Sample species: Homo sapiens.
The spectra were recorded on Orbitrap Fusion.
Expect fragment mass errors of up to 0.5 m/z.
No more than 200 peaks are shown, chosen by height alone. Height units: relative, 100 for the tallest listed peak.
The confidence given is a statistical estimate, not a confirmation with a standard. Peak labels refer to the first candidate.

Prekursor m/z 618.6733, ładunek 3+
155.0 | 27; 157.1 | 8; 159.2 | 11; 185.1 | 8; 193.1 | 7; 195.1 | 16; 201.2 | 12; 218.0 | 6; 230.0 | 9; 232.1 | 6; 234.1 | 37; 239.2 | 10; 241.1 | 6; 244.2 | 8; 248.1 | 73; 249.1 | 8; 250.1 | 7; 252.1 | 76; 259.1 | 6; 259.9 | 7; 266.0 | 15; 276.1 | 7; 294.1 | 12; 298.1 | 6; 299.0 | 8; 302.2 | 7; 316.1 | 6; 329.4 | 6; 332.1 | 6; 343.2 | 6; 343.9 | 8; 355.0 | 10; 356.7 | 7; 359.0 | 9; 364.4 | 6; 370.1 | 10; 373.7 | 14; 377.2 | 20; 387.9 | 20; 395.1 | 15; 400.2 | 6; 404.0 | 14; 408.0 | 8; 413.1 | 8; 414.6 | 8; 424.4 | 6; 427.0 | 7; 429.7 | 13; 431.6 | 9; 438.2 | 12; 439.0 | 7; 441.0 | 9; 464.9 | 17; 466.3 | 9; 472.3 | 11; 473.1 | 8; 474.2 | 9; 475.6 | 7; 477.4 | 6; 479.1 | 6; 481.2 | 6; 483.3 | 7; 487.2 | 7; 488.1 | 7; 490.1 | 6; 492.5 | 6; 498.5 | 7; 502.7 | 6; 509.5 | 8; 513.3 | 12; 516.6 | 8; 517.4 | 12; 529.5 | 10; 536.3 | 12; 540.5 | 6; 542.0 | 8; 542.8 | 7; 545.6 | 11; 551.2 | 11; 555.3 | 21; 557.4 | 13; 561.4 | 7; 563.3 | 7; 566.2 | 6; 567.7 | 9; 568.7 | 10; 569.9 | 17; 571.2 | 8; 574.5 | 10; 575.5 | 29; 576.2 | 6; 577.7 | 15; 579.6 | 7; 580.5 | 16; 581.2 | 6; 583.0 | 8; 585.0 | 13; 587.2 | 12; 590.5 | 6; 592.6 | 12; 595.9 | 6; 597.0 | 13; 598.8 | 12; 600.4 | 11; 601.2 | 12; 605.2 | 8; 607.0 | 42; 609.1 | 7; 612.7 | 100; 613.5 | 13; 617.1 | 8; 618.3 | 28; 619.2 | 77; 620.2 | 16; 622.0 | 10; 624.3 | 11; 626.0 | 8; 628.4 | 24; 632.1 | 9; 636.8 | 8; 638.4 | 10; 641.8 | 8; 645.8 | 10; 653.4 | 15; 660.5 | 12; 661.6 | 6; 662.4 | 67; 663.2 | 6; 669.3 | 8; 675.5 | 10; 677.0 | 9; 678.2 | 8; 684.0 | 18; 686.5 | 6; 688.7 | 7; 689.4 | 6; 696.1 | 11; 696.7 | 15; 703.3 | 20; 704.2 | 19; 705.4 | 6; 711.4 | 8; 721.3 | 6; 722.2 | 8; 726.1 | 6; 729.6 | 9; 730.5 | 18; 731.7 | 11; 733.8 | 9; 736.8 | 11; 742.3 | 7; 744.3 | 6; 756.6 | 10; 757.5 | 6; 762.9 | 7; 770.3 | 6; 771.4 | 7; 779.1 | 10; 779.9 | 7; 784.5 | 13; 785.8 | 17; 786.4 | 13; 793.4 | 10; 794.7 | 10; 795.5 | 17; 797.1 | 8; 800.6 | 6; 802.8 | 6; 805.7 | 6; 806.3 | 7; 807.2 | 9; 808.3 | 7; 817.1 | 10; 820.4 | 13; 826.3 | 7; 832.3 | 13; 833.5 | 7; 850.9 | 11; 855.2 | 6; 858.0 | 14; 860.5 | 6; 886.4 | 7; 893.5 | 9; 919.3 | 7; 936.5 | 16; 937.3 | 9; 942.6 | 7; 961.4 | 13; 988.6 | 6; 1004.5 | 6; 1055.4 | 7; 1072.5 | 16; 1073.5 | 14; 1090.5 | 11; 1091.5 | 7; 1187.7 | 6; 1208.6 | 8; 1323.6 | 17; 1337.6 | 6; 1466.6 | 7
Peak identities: 155.0 (y1) | 252.1 (y2) | 517.4 (y4) | 703.3 (y5) | 832.3 (y6) | 961.4 (y7) | 1090.5 (y8) | 545.6 (y8++) | 1323.6 (y10) | 662.4 (y10++) | 730.5 (y11++) | 395.1 (b3) | 893.5 (b7) | 1337.6 (b10) | 669.3 (b10++) | 1466.6 (b11) | 733.8 (b11++) | 234.1 (y2-H2O) | 248.1 (b2-H2O) | 266.0 (b2 or b4++) | 612.7 (parent-H2O+++) | 833.5 (y6 iso1) | 1091.5 (y8 iso1)
Best hit: EK[+8.0142]EK[+8.0142]PK[+8.0142]EEEWEK[+8.0142]PK[+8.0142]
ID confidence: 99%
Modified residues: a heavy SILAC label on K2, a heavy SILAC label on K4, a heavy SILAC label on K6, a heavy SILAC label on K12 and a heavy SILAC label on K14
Chemical formula: C51[13C]30H128N10[15N]10O27
Calculated monoisotopic mass: 1852.9968 Da
Precursor mass error: +0.7 ppm
Intensity explained: 24%
Protein: Serrate RNA effector molecule homolog (SRRT, Q9BXP5)
Position in protein: 392-405
Species: Homo sapiens
Neutral mass: 1852.998 Da
Order not shown by the fragments: E1-E3, P5-K6